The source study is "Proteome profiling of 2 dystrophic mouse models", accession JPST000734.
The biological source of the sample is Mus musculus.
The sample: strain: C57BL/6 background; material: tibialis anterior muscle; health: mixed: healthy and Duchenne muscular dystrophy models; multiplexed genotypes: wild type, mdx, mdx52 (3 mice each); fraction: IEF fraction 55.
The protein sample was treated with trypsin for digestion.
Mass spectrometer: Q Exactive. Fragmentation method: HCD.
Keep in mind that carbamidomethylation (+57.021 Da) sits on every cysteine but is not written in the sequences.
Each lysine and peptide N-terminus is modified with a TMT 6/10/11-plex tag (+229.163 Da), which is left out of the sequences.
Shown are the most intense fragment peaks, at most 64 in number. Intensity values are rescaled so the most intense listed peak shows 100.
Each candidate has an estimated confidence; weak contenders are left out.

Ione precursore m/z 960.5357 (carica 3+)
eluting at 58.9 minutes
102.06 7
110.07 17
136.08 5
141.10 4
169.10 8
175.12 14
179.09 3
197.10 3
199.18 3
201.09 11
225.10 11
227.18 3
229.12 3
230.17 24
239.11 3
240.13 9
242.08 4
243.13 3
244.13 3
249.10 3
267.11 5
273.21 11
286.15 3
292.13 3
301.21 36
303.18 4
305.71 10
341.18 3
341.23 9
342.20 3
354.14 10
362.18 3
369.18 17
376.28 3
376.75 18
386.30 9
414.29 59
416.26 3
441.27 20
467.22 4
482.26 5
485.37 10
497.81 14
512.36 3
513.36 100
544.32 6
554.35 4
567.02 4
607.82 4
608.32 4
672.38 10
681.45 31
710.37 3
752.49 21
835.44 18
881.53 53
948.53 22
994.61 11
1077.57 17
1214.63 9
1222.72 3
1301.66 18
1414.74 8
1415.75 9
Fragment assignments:
513.36  b3
414.29  b2
881.53  b7
301.21  b1
681.45  b5
230.17  cleaved tag
948.53  y7
752.49  b6
835.44  y6
1301.66  y10
369.18  internal PAAE
1077.57  y8
110.07  H immonium
175.12  y1
225.10  internal SH
273.21  a1
201.09  internal AE
994.61  b8
354.14  internal SHE
485.37  a3
672.38  y5
386.30  a2
240.13  internal PAA
1415.75  y11 M+1
1214.63  y9
169.10  internal PA
1414.74  y11
102.06  E immonium
544.32  y4
136.08  Y immonium
482.26  internal PAAEL
267.11  internal HE
303.18  y2
608.32  y9^2 M+1
607.82  y9^2
467.22  internal ISHE
141.10  internal PA-CO
1222.72  b10
244.13  internal SGV
239.11  internal HE-CO
249.10  internal HE-H2O
416.26  y3
199.18  internal LL-CO
197.10  internal SH-CO
229.12  internal LD
286.15  y2-NH3
292.13  internal YQ
342.20  internal LLD
243.13  internal EL
227.18  internal LL
Sequences that fit: {"ALVPAAELLDSGVISHELYQQLQR": "very strong"}
Formula: C126[13C]4H212N33[15N]O39
Matched intensity: 87%
Cleavages seen: 19 of 23
Source protein: Plectin (Plec, Q9QXS1)
Location: 3123-3146
Measured neutral mass: 2878.585 Da